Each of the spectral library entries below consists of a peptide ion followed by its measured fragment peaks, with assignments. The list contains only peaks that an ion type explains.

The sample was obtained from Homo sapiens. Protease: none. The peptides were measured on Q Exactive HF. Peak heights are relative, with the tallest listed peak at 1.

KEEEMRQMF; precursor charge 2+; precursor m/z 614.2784
101.108; 0.019 "a_1" | 104.054; 0.024 "imm M" | 120.081; 0.048 "imm F" |
166.087; 0.027 "y_1" | 240.135; 0.055 "b_2-H2O" | 241.118; 0.016 "b_2-NH3" |
457.706; 0.027 "b_7-NH3^2" | 605.273; 0.025 "p-H2O^2" | 712.328; 0.100 "y_5" |
841.372; 0.109 "y_6" | 931.430; 0.065 "b_7" | 952.397; 0.024 "y_7-H2O" |
970.414; 0.344 "y_7" | 1062.469; 0.069 "b_8" | 1081.449; 0.032 "y_8-H2O" |
1099.455; 0.411 "y_8" | 1227.550; 1.000 "p"
Match confidence: 0.99